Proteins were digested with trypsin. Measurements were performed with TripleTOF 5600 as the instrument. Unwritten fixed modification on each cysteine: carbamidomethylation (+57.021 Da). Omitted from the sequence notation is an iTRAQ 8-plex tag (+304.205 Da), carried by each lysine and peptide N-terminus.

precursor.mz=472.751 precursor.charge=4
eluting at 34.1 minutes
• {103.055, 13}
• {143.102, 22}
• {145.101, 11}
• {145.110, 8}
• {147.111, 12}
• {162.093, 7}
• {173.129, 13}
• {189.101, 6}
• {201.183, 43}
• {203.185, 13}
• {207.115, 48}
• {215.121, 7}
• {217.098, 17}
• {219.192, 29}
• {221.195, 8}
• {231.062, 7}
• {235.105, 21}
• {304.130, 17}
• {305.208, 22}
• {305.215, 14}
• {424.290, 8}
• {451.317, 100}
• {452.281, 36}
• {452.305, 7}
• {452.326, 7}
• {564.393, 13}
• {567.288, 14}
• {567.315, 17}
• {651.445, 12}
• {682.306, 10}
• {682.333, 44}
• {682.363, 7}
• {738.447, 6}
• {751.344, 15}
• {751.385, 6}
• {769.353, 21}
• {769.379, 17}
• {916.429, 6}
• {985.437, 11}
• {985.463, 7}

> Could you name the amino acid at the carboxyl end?
Residue: lysine (K).

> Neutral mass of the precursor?
It is 1886.975 Da, since (m/z − 1.00728) × 4 gives that value.

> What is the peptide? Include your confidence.
FDDSFSFSSIK
Confidence: 99%
Not ruled out: n/a

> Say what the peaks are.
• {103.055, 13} [?]
• {143.102, 22} [?]
• {145.101, 11} [?]
• {145.110, 8} [?]
• {147.111, 12} [?]
• {162.093, 7} [?]
• {173.129, 13} [?]
• {189.101, 6} [?]
• {201.183, 43} [?]
• {203.185, 13} [?]
• {207.115, 48} [?]
• {215.121, 7} [?]
• {217.098, 17} [?]
• {219.192, 29} [?]
• {221.195, 8} [?]
• {231.062, 7} [?]
• {235.105, 21} [?]
• {304.130, 17} [?]
• {305.208, 22} [?]
• {305.215, 14} [?]
• {424.290, 8} [a1]
• {451.317, 100} [y1]
• {452.281, 36} [b1]
• {452.305, 7} [?]
• {452.326, 7} [?]
• {564.393, 13} [y2]
• {567.288, 14} [?]
• {567.315, 17} [b2]
• {651.445, 12} [y3]
• {682.306, 10} [?]
• {682.333, 44} [b3]
• {682.363, 7} [?]
• {738.447, 6} [?]
• {751.344, 15} [b4-H2O]
• {751.385, 6} [?]
• {769.353, 21} [?]
• {769.379, 17} [b4]
• {916.429, 6} [b5]
• {985.437, 11} [?]
• {985.463, 7} [b6-H2O]

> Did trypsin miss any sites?
No site was missed.